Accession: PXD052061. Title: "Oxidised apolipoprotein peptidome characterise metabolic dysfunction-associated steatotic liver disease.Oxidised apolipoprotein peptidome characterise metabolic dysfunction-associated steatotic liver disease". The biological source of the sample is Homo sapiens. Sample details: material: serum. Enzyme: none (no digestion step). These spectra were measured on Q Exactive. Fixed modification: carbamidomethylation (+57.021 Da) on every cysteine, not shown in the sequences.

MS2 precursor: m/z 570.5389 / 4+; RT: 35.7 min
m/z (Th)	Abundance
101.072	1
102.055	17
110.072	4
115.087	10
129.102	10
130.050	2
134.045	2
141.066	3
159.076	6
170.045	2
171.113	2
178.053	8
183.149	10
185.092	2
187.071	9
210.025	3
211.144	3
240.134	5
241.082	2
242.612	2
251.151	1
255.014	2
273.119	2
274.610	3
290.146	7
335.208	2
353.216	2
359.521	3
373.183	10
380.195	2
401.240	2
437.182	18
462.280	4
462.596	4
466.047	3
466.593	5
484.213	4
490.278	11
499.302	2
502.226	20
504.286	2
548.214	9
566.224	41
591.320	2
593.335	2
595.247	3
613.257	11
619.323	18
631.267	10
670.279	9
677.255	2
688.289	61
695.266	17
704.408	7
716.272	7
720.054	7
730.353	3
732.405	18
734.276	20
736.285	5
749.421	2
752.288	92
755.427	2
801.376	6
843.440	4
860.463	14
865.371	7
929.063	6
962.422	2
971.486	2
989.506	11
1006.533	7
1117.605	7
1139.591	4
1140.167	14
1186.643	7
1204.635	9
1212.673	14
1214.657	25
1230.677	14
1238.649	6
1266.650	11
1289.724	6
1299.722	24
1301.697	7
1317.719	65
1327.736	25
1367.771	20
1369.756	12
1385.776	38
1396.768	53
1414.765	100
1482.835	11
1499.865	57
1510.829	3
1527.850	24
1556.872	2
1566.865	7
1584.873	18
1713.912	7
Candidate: [-17.0265]-QKLHELQEKLSPLGEEM[+15.9949]RD
Match probability: 0.99
Alternatives: nothing close
Elemental formula: C97H159N27O34S
Matched intensity: 71%
Backbone bonds with an ion: 17 of 18
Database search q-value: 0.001
From protein: Apolipoprotein A-I (APOA1, P02647)
Protein positions: 156-174
Protein's organism: Homo sapiens
Order not fixed by the main ion series: Q1-K2
Annotation:
mz,ion
101.072,Imm-Q
102.055,Imm-E
110.072,Imm-H
134.045,y(1)
159.076,int. GE-CO
171.113,int. LG
183.149,int. PL-CO
185.092,int. SP
187.071,int. GE
211.144,int. PL
240.134,b(2)
251.151,int. LH
273.119,y(2)-NH3
274.610,y(4)-H2O^2
290.146,y(2)
335.208,b(3)-H2O
353.216,b(3)
373.183,y(3)-CH4SO
380.195,int. LHE
437.182,y(3)
462.280,a(4)
490.278,b(4)
502.226,y(4)-CH4SO
548.214,y(4)-H2O
566.224,y(4)
619.323,b(5)
631.267,y(5)-CH4SO
677.255,y(5)-H2O
688.289,y(6)-CH4SO
695.266,y(5)
704.408,a(6)
732.405,b(6)
734.276,y(6)-H2O
752.288,y(6)
755.427,b(13)-H2O^2
801.376,y(7)-CH4SO
843.440,b(7)-NH3
860.463,b(7)
865.371,y(7)
962.422,y(8)
971.486,b(8)-H2O
989.506,b(8)
1117.605,b(9)
1212.673,b(10)-H2O
1230.677,b(10)
1289.724,a(11)
1317.719,b(11)
1396.768,b(12)-H2O
1414.765,b(12)
1499.865,a(13)
1510.829,b(13)-NH3
1527.850,b(13)
1556.872,a(14)
1566.865,b(14)-H2O
1584.873,b(14)
1713.912,b(15)